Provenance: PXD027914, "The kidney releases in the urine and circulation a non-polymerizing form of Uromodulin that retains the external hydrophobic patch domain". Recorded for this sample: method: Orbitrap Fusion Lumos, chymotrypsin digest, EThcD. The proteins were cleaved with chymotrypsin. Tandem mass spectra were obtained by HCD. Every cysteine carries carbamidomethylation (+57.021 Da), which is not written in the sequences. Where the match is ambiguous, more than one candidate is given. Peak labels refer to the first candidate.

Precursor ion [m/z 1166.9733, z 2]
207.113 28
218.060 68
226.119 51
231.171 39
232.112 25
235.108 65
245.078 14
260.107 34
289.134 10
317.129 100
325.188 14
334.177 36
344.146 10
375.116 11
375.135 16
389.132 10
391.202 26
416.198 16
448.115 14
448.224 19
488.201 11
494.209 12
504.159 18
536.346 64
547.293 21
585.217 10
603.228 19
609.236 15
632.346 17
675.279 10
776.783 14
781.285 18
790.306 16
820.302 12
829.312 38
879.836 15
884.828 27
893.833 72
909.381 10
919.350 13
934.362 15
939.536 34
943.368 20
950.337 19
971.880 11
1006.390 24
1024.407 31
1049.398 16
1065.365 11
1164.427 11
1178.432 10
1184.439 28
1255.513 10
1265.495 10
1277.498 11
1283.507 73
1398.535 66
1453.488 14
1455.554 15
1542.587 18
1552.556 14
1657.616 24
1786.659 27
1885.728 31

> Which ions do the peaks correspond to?
  207.113 a2
  218.060 internal-GC
  231.171 y2
  232.112 internal-VC-CO
  235.108 b2
  245.078 internal-DE
  260.107 internal-VC
  317.129 internal-VGC
  334.177 b3
  344.146 internal-DEV
  375.116 internal-DGSD
  375.135 internal-VCD
  389.132 internal-GSDE
  391.202 y3
  416.198 internal-VGCV
  448.115 internal-CDGD
  448.224 y4
  494.209 b4
  547.293 y5
  609.236 b5
  781.285 b7
  820.302 b15-H2O++
  829.312 b15++
  884.828 b16-H2O++
  893.833 b16++
  909.381 b8
  934.362 b17-H2O++
  943.368 b17++
  971.880 b18++
  1006.390 b9-H2O
  1024.407 b9
  1184.439 b10
  1255.513 a11
  1265.495 b11-H2O
  1283.507 b11
  1398.535 b12
  1455.554 b13
  1542.587 b14
  1657.616 b15
  1786.659 b16
  1885.728 b17

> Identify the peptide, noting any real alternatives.
SFVCDGDKDCVDGSDEVGCVL (confident)